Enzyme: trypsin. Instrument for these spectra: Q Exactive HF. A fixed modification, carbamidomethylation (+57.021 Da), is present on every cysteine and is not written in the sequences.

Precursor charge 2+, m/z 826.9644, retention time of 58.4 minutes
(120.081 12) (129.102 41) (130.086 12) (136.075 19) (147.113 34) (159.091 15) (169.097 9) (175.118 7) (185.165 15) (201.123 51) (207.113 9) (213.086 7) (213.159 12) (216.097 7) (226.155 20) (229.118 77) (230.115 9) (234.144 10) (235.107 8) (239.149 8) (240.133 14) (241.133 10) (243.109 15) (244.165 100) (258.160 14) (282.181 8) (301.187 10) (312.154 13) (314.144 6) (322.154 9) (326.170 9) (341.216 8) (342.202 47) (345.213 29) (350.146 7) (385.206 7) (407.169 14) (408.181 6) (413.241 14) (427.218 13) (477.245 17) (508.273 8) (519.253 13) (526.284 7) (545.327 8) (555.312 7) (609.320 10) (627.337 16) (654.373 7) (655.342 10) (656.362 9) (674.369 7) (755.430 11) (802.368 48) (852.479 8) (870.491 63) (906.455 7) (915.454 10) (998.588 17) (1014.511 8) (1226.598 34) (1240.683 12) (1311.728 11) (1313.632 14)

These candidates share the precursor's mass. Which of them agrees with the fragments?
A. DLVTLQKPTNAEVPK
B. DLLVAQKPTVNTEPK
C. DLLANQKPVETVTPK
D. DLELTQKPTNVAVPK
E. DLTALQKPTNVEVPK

C

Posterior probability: 0.99
Annotated peaks: 244.165 y(2) | 229.118 b(2) | 870.491 y(8) | 201.123 a(2) | 342.202 b(3) | 129.102 y(1)-H2O | 147.113 y(1) | 345.213 y(3) | 226.155 y(2)-H2O | 998.588 y(9) | 627.337 internal-PVETVT | 243.109 internal-NQ | 413.241 b(4) | 427.218 internal-PVET | 1240.683 y(11) | 130.086 y(1)-NH3 | 1311.728 y(12) | 755.430 y(7)-H2O | 655.342 b(6) | 656.362 y(12)++ | 326.170 internal-PVE | 545.327 y(5) | 852.479 y(8)-H2O | 674.369 y(6) | 555.312 y(10)-NH3++ | 526.284 internal-PVETV | 314.144 internal-ANQ